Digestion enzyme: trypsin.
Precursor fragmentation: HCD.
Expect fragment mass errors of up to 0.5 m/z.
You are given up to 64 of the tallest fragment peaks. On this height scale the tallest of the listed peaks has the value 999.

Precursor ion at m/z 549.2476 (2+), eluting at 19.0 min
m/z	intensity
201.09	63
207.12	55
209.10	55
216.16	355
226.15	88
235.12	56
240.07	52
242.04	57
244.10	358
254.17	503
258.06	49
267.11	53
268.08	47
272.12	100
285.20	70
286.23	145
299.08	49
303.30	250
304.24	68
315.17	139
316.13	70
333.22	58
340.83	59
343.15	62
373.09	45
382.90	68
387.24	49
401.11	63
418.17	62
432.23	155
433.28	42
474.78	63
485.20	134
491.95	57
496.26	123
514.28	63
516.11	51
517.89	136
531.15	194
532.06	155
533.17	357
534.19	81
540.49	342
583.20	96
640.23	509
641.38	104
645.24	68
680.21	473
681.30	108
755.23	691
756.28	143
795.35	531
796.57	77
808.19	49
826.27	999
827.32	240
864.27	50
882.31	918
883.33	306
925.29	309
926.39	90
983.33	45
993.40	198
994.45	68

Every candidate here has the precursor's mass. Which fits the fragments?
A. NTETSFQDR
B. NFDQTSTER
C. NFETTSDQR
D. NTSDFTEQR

The peptide is NTSDFTEQR (D). For the b and y ions, the match counts are 8 for A, 3 for B, 6 for C and 12 for D.

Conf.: near certain
Ions assigned: b2 (216.16) | y4^2+ (267.11) | b3-NH3 or y2-NH3 (286.23) | y2 or b3 (303.30) | y5^2+ (340.83) | b4-NH3 (401.11) | b4 (418.17) | y3 (432.23) | y3 13C (433.28) | y4 (533.17) | y4 13C (534.19) | prec-H2O^2+ (540.49) | y5 (680.21) | y5 13C (681.30) | y6 (795.35) | y7-H2O (864.27) | y7 (882.31) | y7 13C (883.33) | y8 (983.33)